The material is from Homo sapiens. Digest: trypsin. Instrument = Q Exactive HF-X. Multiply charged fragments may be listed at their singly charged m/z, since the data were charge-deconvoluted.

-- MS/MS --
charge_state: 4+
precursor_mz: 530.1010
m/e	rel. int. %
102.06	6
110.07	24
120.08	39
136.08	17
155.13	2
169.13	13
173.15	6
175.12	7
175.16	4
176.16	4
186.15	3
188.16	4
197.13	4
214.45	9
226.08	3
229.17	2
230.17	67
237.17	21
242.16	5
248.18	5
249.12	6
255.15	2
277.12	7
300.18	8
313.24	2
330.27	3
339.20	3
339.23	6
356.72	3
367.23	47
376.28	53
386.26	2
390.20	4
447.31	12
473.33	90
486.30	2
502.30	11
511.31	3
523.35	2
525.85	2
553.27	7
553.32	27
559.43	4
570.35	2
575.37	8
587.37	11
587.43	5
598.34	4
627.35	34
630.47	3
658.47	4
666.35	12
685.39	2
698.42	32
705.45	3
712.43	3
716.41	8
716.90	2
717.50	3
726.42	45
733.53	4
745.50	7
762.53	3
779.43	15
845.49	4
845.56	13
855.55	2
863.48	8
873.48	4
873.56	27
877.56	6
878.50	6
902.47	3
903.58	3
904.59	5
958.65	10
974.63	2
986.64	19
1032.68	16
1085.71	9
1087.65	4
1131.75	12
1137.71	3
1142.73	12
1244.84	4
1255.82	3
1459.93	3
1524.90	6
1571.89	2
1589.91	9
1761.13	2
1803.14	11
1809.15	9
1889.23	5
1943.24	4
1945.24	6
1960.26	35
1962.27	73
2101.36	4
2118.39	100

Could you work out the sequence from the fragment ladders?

Converting the precursor at m/z 530.1010 (4+) to neutral mass gives 2116.375 Da.

With water plus a proton (19.018) as the starting point, the y ladder from the C-terminus reads:
y1 376.28: +357.26 = K(+229.16)
y2 733.53: +357.25 = K(+229.16)
y 1032.68: +299.15 = a mass that would fit L/I + W
y 1131.75: +99.07 = V
y 1244.84: +113.09 = L/I
y 1459.93: +215.09 = a mass that would fit N + T, or Q + S
Last y -> MH+ (whole peptide): 657.45 = a mass that would fit A + K(+229.16), after taking off the terminal +229.16

Here is the b series, read from the N-terminus and starting from a proton (1.007):
b1 587.43: +586.42 = K(+229.16) with the terminal +229.16
b2 658.47: +71.04 = A
b3 745.50: +87.03 = S
b4 873.56: +128.06 = Q
b5 986.64: +113.08 = L/I
b6 1085.71: +99.07 = V
b7 1142.73: +57.02 = G
b8 1255.82: +113.09 = L/I
The last b ion falls 843.55 short of MH+ minus water, which corresponds to residues left unassigned

b 1255.82 plus y 733.53 differs from the neutral mass plus two protons by 129.04 = E

The peptide that matches is [+229.1629]-K[+229.1629]ASQLVGIEK[+229.1629]K[+229.1629], with a calculated mass of 2116.376 Da. Note that the steps do not separate L from I.

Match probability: 0.99
Peak annotations: 376.28 -> y1, 733.53 -> y2, 1032.68 -> y5, 1131.75 -> y6, 1244.84 -> y7, 1459.93 -> y9, 587.43 -> b1, 658.47 -> b2, 745.50 -> b3, 873.56 -> b4, 986.64 -> b5, 1085.71 -> b6, 1142.73 -> b7, 1255.82 -> b8, 855.55 -> b4-H2O, 559.43 -> a1, 630.47 -> a2, 717.50 -> a3, 845.56 -> a4, 958.65 -> a5, 525.85 -> precursor-NH3^4+, 102.06 -> immonium E, 230.17 -> cleaved tag